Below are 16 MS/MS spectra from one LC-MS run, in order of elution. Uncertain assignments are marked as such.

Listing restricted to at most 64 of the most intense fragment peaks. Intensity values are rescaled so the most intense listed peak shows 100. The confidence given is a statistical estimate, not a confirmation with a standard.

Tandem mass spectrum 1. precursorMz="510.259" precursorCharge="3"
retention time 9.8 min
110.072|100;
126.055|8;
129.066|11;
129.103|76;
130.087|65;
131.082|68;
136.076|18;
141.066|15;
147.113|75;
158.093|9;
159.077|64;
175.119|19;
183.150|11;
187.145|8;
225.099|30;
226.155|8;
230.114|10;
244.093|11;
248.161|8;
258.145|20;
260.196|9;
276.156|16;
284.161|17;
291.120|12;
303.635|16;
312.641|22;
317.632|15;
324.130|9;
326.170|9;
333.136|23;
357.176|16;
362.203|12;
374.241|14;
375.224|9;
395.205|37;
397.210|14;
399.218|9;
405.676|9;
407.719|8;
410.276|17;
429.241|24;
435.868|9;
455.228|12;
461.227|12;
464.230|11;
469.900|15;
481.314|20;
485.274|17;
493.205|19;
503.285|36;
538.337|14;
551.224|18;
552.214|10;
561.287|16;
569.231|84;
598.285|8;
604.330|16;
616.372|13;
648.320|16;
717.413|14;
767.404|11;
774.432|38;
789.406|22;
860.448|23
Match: KPLAAGNDNSGEVEK
Est. probability: 99%
Also possible: none in contention
Intensity explained: 26% | Backbone bonds with an ion: 10 of 14
Peak assignments: 129.10 is y1-H2O, 130.09 is y1-NH3, 147.11 is y1, 226.16 is b2, 258.15 is y2-H2O, 276.16 is y2, 375.22 is y3, 410.28 is b4, 481.31 is b5, 538.34 is b6, 561.29 is y5, 648.32 is y6, 767.40 is b8

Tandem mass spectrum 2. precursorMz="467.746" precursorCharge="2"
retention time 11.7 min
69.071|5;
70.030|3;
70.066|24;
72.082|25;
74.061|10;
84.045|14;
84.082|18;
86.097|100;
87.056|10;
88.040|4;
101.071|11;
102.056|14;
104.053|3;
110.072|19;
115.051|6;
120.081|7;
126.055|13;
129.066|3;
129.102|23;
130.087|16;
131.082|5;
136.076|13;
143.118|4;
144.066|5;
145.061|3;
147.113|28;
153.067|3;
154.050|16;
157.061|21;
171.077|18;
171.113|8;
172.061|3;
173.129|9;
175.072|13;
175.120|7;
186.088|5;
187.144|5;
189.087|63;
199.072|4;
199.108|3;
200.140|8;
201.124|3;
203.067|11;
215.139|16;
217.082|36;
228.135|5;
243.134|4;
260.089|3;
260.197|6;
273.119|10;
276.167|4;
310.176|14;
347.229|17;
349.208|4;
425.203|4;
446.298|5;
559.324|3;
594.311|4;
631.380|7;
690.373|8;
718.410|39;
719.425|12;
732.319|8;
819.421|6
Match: SESGQVSLK
Est. probability: 99%
Also possible: none in contention
Intensity explained: 61% | Backbone bonds with an ion: 6 of 8
Peak assignments: 72.08 is immonium V, 84.05 is immonium E-H2O, 84.08 is immonium K-NH3, 86.10 is immonium L/I, 101.07 is immonium Q, 102.06 is immonium E, 129.10 is y1-H2O, 130.09 is y1-NH3, 145.06 is int SG, 147.11 is y1, 173.13 is int SL-CO, 186.09 is int GQ, 189.09 is a2, 199.07 is b2-H2O, 200.14 is int QV-CO, 201.12 is int SL, 215.14 is y4-NH3++, 217.08 is b2, 228.14 is int QV, 260.20 is y2, 273.12 is int SGQ, 347.23 is y3, 446.30 is y4, 631.38 is y6, 718.41 is y7

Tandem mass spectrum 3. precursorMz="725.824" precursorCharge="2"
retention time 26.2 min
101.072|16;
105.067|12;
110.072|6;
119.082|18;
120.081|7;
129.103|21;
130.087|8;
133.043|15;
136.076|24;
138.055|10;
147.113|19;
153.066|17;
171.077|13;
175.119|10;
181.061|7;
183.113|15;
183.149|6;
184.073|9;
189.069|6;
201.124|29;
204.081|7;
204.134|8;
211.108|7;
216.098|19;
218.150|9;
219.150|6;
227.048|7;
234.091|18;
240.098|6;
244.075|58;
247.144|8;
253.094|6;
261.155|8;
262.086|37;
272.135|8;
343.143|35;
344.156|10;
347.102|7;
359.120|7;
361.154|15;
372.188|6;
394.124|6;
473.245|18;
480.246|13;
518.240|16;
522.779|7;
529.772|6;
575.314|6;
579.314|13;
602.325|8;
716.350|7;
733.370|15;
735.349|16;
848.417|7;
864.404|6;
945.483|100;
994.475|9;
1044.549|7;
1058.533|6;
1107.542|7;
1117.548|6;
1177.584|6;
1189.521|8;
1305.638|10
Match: EVDDQMMNVQNK
Est. probability: 90%
Also possible: none in contention
Intensity explained: 17% | Backbone bonds with an ion: 5 of 11
Peak assignments: 101.07 is immonium Q, 129.10 is y1-H2O, 130.09 is y1-NH3, 147.11 is y1, 201.12 is a2, 211.11 is b2-H2O, 261.16 is y2, 372.19 is y3-NH3, 602.33 is y5, 716.35 is y6-NH3, 733.37 is y6, 864.40 is y7

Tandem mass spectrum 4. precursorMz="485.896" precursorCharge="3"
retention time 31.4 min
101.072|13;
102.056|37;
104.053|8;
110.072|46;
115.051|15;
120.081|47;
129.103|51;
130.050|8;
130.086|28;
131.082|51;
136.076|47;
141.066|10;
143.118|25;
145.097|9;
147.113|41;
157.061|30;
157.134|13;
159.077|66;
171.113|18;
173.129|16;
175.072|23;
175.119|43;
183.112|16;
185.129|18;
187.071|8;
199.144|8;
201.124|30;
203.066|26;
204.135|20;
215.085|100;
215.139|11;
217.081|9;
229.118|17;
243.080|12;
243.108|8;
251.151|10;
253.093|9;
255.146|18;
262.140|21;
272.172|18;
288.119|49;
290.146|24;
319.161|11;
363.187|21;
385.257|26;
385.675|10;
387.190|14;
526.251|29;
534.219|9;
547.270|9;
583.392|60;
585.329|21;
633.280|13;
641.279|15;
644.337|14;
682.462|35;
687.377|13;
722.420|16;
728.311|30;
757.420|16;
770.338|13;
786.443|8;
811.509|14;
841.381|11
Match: SDGLEIAHVEDDR
Est. probability: 99%
Also possible: none in contention
Intensity explained: 20% | Backbone bonds with an ion: 8 of 12
Peak assignments: 102.06 is immonium E, 110.07 is immonium H, 175.07 is a2, 175.12 is y1, 203.07 is b2, 290.15 is y2, 385.68 is y6++, 526.25 is b10++, 534.22 is y4, 633.28 is y5, 641.28 is b12++, 770.34 is y6, 841.38 is y7

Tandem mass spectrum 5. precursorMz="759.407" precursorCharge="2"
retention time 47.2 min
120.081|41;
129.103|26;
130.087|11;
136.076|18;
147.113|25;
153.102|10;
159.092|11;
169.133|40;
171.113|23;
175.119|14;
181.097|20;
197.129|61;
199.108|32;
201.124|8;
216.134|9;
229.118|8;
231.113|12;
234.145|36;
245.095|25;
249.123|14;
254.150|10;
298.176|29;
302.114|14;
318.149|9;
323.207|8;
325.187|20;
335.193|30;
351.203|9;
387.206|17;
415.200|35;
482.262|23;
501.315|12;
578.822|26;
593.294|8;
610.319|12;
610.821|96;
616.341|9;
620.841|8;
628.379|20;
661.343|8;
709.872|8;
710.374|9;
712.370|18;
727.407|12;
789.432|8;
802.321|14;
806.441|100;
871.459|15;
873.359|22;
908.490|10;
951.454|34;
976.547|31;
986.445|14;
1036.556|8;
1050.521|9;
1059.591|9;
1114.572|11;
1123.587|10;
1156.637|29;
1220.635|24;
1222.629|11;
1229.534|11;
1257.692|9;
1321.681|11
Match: VPTPM(ox)GLPVQFTSK
Est. probability: 99%
Also possible: none in contention
Intensity explained: 75% | Backbone bonds with an ion: 11 of 13
Peak assignments: 120.08 is immonium F, 129.10 is y1-H2O, 130.09 is y1-NH3, 147.11 is y1, 169.13 is a2, 171.11 is int GL, 181.10 is int PT-H2O, 197.13 is b2, 199.11 is int PT, 216.13 is y2-H2O, 231.11 is int FT-H2O, 234.15 is y2, 245.10 is int PM(ox), 249.12 is int FT, 298.18 is b3, 318.15 is int M(ox)GL, 325.19 is int PVQ, 335.19 is y3, 415.20 is int PM(ox)GL, 482.26 is y4, 578.82 is y11-CH4SO++, 593.29 is y5-NH3, 610.32 is y5, 610.82 is y11++, 661.34 is y12++, 709.87 is y13++, 710.37 is y13++ M+1, 712.37 is b7, 727.41 is prec-CH4SO++, 806.44 is y7, 908.49 is b9, 976.55 is y9, 1036.56 is b10, 1059.59 is y10-CH4SO, 1123.59 is y10, 1156.64 is y11-CH4SO, 1220.64 is y11, 1257.69 is y12-CH4SO, 1321.68 is y12

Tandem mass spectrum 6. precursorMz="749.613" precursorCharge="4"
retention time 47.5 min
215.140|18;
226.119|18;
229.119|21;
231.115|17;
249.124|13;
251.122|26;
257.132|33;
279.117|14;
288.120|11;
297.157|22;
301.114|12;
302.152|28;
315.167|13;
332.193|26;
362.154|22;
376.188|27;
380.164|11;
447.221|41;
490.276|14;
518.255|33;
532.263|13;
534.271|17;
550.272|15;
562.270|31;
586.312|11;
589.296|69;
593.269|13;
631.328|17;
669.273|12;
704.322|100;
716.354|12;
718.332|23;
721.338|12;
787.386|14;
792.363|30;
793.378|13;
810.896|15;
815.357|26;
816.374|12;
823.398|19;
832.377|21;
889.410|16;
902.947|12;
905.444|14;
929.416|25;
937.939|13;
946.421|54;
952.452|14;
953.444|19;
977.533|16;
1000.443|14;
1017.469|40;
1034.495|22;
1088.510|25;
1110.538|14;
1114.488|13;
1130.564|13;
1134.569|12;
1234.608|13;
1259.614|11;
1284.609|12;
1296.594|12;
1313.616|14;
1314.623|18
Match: AVMFTVEITEPHQQAPGAAANQDAADNAK
Est. probability: 99%
Also possible: none in contention
Intensity explained: 65% | Backbone bonds with an ion: 14 of 28
Peak assignments: 215.14 is int IT, 226.12 is int APG, 229.12 is int VE, 231.12 is int VM, 249.12 is int FT, 251.12 is y5-NH3++, 279.12 is int MF, 297.16 is int QAP, 301.11 is int ADN, 302.15 is b3, 315.17 is y3-NH3, 332.19 is y3, 362.15 is int MFT-H2O, 380.16 is int MFT, 447.22 is y4, 518.26 is y5, 532.26 is b5-H2O, 550.27 is b5, 562.27 is int PHQQA, 589.30 is y6, 593.27 is y18+++, 631.33 is b6-H2O, 704.32 is y7, 815.36 is y8-NH3, 832.38 is y8, 889.41 is y18++, 929.42 is y19-NH3++, 937.94 is y19++, 946.42 is y9, 1000.44 is y10-NH3, 1017.47 is y10, 1088.51 is y11, 1296.59 is y14-NH3, 1313.62 is y14, 1314.62 is y14 M+1

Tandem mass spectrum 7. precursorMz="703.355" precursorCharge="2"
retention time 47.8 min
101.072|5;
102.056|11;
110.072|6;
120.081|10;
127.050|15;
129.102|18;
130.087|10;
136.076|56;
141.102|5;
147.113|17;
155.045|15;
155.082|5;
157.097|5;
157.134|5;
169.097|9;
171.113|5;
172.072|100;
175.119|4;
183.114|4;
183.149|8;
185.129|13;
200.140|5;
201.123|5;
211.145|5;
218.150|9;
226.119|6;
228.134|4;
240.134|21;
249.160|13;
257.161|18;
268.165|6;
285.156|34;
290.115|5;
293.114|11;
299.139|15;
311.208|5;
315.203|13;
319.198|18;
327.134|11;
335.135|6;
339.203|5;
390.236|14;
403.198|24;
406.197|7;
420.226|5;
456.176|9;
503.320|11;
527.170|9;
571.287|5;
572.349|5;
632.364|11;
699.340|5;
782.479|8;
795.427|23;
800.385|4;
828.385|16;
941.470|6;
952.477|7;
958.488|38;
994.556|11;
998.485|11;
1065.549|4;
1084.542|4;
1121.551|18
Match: GNLYYYELATAK
Est. probability: 99%
Also possible: none in contention
Intensity explained: 64% | Backbone bonds with an ion: 10 of 11
Peak assignments: 102.06 is immonium E, 129.10 is y1-H2O, 130.09 is y1-NH3, 136.08 is immonium Y, 147.11 is y1, 155.05 is b2-NH3, 157.13 is int LA-CO, 172.07 is b2, 185.13 is int LA, 200.14 is y2-H2O, 201.12 is y2-NH3, 218.15 is y2, 228.13 is int NL, 257.16 is a3, 285.16 is b3, 293.11 is int YE, 299.14 is int YY-CO, 319.20 is y3, 327.13 is int YY, 390.24 is y4, 406.20 is int YEL, 456.18 is int YYE, 503.32 is y5, 632.36 is y6, 795.43 is y7, 941.47 is y8-NH3, 958.49 is y8, 1121.55 is y9

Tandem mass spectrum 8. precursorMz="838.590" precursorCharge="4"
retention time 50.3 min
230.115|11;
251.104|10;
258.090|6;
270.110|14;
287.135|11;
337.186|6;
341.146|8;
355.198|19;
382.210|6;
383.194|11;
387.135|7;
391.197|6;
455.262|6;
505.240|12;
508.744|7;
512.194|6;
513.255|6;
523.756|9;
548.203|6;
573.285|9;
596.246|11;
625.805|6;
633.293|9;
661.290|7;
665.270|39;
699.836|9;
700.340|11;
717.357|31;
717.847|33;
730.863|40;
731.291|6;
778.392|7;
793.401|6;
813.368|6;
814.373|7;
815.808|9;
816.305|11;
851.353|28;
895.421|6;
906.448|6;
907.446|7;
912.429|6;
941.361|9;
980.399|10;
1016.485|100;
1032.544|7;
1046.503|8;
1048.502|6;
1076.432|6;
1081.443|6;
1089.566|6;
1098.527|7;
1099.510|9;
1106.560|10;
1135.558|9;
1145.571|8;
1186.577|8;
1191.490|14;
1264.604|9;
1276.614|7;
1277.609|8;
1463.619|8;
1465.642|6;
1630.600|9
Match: TAGIGMPC(cam)ETDQDC(cam)IHNMEPNEWC(cam)NSER
Est. probability: 90%
Also possible: none in contention
Intensity explained: 24% | Backbone bonds with an ion: 7 of 27
Peak assignments: 230.12 is b3, 287.14 is y2-NH3, 341.15 is int EPN, 382.21 is b5-H2O, 387.14 is int PC(cam)E, 391.20 is y3, 505.24 is y4, 512.19 is int HNME, 513.26 is b6-H2O, 596.25 is y9++, 665.27 is y5, 851.35 is y6, 980.40 is y7, 1076.43 is y8-H2O, 1191.49 is y9

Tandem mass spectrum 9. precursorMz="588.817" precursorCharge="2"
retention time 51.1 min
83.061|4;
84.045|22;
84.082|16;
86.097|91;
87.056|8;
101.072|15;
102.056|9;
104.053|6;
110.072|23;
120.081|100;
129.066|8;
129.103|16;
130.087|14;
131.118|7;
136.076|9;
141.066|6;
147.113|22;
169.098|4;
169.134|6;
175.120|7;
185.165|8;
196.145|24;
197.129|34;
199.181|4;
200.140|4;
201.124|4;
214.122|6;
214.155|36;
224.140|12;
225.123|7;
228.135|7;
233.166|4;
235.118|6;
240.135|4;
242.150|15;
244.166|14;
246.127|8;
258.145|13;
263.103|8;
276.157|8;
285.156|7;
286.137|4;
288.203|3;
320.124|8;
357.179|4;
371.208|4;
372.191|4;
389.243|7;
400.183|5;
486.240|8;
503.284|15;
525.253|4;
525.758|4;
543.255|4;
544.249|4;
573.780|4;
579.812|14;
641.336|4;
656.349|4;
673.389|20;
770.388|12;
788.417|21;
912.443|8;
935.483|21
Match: QLFDGINLEK
Est. probability: 99%
Also possible: none in contention
Intensity explained: 71% | Backbone bonds with an ion: 7 of 9
Peak assignments: 84.05 is immonium E-H2O, 84.08 is immonium K-NH3, 86.10 is immonium L/I, 87.06 is immonium N, 101.07 is a1, 102.06 is immonium E, 120.08 is immonium F, 129.10 is y1-H2O, 130.09 is y1-NH3, 147.11 is y1, 200.14 is int IN-CO, 214.16 is a2, 224.14 is b2-H2O, 225.12 is b2-NH3, 228.14 is int IN, 242.15 is b2, 258.15 is y2-H2O, 263.10 is int FD, 276.16 is y2, 285.16 is int GIN, 320.12 is int FDG, 357.18 is int NLE, 371.21 is b3-H2O, 372.19 is b3-NH3, 389.24 is y3, 400.18 is int DGIN, 486.24 is b4-H2O, 503.28 is y4, 543.26 is b5-H2O, 579.81 is prec-H2O++, 673.39 is y6, 770.39 is b7-H2O, 788.42 is y7, 935.48 is y8

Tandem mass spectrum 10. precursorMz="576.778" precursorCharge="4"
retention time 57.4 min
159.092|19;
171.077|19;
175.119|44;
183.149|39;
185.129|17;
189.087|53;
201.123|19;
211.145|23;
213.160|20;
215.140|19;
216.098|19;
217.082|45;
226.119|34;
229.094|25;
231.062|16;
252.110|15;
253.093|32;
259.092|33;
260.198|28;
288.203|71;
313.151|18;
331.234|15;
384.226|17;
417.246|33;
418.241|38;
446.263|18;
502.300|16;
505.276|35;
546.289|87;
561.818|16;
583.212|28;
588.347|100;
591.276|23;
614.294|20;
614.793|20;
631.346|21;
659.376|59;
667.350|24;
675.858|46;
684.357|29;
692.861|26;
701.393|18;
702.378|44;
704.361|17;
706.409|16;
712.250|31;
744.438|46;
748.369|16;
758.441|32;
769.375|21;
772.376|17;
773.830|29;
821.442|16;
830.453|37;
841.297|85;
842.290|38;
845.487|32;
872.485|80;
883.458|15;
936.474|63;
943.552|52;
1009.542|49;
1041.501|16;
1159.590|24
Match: SQDHDEEINNLHNVIEELR
Est. probability: 99%
Also possible: none in contention
Intensity explained: 37% | Backbone bonds with an ion: 14 of 18
Peak assignments: 175.12 is y1, 216.10 is b2, 288.20 is y2, 417.25 is y3, 505.28 is y8++, 546.29 is y4, 561.82 is y9++, 583.21 is b5, 659.38 is y5, 667.35 is y11-NH3++, 675.86 is y11++, 712.25 is b6, 758.44 is y6, 773.83 is b13++, 841.30 is b7, 872.49 is y7, 1009.54 is y8

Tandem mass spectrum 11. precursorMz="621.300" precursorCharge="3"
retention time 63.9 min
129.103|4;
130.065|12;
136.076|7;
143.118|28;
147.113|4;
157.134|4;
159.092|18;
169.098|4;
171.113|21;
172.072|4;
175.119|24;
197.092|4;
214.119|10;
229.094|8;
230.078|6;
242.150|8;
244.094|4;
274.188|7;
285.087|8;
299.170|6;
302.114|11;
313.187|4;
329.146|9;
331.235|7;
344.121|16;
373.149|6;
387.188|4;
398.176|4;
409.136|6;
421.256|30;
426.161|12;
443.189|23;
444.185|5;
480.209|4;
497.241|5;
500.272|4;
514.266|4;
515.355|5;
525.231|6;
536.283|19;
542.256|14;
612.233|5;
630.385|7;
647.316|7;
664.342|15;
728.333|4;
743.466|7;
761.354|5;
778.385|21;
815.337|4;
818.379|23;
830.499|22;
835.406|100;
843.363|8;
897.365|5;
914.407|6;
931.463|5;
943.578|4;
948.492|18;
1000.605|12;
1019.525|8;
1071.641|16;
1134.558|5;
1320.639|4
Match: VNNDVWDALGNQDFVR
Est. probability: 98%
Also possible: none in contention
Intensity explained: 67% | Backbone bonds with an ion: 13 of 15
Peak assignments: 159.09 is immonium W, 172.07 is int GN, 175.12 is y1, 197.09 is b2-NH3, 214.12 is b2, 229.09 is int NN, 230.08 is int ND, 244.09 is int QD, 274.19 is y2, 302.11 is int WD, 329.15 is int NDV, 344.12 is int NND, 373.15 is int WDA, 421.26 is y3, 426.16 is b4-NH3, 443.19 is b4, 514.27 is a5, 525.23 is b5-NH3, 536.28 is y4, 542.26 is b5, 647.32 is y5-NH3, 664.34 is y5, 728.33 is b6, 761.35 is y6-NH3, 778.39 is y6, 818.38 is y7-NH3, 835.41 is y7, 843.36 is b7, 914.41 is b8, 931.46 is y8-NH3, 948.49 is y8, 1019.53 is y9, 1134.56 is y10, 1320.64 is y11
Likely interfering peptide: AVAGLSLDAILAK, charge 2, m/z 621.38; its peaks: 147.11 is y1, 171.11 is b2, 242.15 is b3, 299.17 is b4, 331.24 is y3, 515.36 is y5, 630.39 is y6, 743.47 is y7, 830.50 is y8, 943.58 is y9, 1000.61 is y10, 1071.64 is y11

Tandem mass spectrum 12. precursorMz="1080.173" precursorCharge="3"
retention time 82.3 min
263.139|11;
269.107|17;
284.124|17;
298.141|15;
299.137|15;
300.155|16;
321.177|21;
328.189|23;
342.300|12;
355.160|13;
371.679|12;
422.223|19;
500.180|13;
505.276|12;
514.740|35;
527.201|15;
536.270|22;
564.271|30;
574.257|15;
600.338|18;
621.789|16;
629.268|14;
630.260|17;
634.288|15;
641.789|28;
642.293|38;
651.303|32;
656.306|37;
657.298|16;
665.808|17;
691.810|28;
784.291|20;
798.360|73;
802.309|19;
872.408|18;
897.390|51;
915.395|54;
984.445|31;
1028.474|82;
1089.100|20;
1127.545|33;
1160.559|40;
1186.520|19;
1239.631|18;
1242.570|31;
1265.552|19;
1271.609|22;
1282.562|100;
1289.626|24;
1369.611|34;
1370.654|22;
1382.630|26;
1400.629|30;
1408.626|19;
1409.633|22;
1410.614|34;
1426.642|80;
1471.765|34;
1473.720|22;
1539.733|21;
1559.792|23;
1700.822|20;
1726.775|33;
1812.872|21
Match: MHEETSSILVDSAIADLGSPSNWFDNTSSK
Est. probability: 99%
Also possible: none in contention
Intensity explained: 67% | Backbone bonds with an ion: 18 of 29
Peak assignments: 269.11 is b2, 299.14 is int PSN, 300.16 is int IAD, 321.18 is y3, 328.19 is int LVD, 422.22 is y4, 514.74 is b9++, 527.20 is b4, 536.27 is y5, 564.27 is b10++, 621.79 is b11++, 641.79 is y11++, 642.29 is y11++ M+1, 651.30 is y6, 656.31 is b12-H2O++, 691.81 is b13-H2O++, 784.29 is b7-H2O, 798.36 is y7, 802.31 is b7, 897.39 is b8-H2O, 915.40 is b8, 984.45 is y8, 1028.47 is b9, 1127.55 is b10, 1242.57 is b11, 1265.55 is y11-NH3, 1282.56 is y11, 1369.61 is y12, 1382.63 is b13-H2O, 1400.63 is b13, 1408.63 is y13-H2O, 1409.63 is y13-H2O M+1, 1426.64 is y13, 1539.73 is y14, 1812.87 is b17

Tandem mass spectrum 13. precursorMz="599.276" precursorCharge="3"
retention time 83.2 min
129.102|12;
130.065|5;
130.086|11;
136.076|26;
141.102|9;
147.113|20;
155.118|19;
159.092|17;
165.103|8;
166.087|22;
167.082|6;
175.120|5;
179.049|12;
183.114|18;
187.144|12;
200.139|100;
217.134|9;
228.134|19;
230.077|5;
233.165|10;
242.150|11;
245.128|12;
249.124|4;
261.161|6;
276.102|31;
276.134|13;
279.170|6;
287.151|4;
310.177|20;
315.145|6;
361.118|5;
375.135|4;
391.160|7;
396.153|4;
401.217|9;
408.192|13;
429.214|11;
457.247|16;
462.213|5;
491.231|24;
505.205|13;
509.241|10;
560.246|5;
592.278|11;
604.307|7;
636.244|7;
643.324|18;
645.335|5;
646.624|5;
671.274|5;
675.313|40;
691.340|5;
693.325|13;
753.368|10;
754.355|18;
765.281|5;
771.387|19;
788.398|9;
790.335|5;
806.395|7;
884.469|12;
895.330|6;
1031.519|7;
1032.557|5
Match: FQDNMEFLQWFYK
Est. probability: 99%
Also possible: none in contention
Intensity explained: 32% | Backbone bonds with an ion: 11 of 12
Peak assignments: 129.10 is y1-H2O, 130.09 is y1-NH3, 136.08 is immonium Y, 147.11 is y1, 159.09 is immonium W, 276.13 is b2, 310.18 is y2, 361.12 is int DNM, 375.14 is int NME, 391.16 is b3, 457.25 is y3, 462.21 is int QWF, 505.21 is b4, 636.24 is b5, 643.32 is y4, 754.36 is y5-NH3, 765.28 is b6, 771.39 is y5, 884.47 is y6, 895.33 is b7-NH3

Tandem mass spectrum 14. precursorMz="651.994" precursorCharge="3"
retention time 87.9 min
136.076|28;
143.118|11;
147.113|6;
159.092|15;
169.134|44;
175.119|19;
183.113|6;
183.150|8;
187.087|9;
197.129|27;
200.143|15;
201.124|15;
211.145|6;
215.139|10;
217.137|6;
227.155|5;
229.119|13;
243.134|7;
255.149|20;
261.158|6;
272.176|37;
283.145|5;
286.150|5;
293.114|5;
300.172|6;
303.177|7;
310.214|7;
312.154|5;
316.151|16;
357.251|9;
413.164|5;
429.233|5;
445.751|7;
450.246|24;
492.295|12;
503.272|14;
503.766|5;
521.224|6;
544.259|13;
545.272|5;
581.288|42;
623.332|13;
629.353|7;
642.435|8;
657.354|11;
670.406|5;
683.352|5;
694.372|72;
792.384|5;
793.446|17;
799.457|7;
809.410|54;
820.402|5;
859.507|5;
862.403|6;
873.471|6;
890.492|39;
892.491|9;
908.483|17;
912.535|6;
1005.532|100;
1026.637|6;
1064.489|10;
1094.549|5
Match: LDLSDLYEDPVLMFQR
Est. probability: 99%
Also possible: none in contention
Intensity explained: 61% | Backbone bonds with an ion: 13 of 15
Peak assignments: 136.08 is immonium Y, 169.13 is int PV-CO, 175.12 is y1, 197.13 is int PV, 201.12 is a2, 229.12 is b2, 286.15 is y2-NH3, 293.11 is int YE, 303.18 is y2, 310.21 is int PVL, 312.15 is int DPV, 316.15 is int DLS, 429.23 is b4, 445.75 is y7++, 450.25 is y3, 503.27 is y8++, 521.22 is int DLYE, 544.26 is b5, 581.29 is y4, 629.35 is a6, 657.35 is b6, 694.37 is y5, 793.45 is y6, 820.40 is b7, 873.47 is y7-NH3, 890.49 is y7, 1005.53 is y8, 1064.49 is b9
Likely interfering peptide: WLPVWMGFLR, charge 2, m/z 652.85; its peaks: 300.17 is b2, 492.30 is y4, 623.33 is y5, 809.41 is y6, 908.48 is y7

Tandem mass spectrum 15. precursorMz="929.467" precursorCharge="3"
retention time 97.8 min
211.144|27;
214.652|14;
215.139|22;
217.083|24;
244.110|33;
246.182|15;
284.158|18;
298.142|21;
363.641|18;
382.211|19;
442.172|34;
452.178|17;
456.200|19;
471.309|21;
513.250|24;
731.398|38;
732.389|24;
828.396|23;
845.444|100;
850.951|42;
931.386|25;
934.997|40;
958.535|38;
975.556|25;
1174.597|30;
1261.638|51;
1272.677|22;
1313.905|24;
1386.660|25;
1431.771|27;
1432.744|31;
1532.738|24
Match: GWDTVEENPLLTGLSDTINGAEDLVK
Est. probability: 90%
Also possible: none in contention
Intensity explained: 48% | Backbone bonds with an ion: 8 of 25
Peak assignments: 211.14 is int PL, 215.14 is int LT, 217.08 is int DT, 244.11 is b2, 246.18 is y2, 442.17 is b4-H2O, 731.40 is y7, 845.44 is y8, 931.39 is b8, 958.54 is y9, 1174.60 is y11, 1261.64 is y12

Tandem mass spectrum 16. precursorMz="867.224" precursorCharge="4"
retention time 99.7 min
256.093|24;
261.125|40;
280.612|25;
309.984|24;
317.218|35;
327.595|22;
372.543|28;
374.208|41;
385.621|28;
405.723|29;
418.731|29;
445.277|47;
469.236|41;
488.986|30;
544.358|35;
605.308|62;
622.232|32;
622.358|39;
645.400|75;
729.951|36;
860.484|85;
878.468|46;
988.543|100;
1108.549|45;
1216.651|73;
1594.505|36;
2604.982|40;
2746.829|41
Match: IFPSITPEELSATTPYLYLLDIQSQTVQGLK
Est. probability: 60%
Also possible: none in contention
Peak assignments: 317.22 is y3, 374.21 is int PYL, 445.28 is y4, 860.48 is y8, 988.54 is y9, 1216.65 is y11

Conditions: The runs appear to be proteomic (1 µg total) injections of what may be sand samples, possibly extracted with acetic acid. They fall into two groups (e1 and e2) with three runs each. Protein digestion was performed with trypsin. For these spectra the fragmentation method was HCD.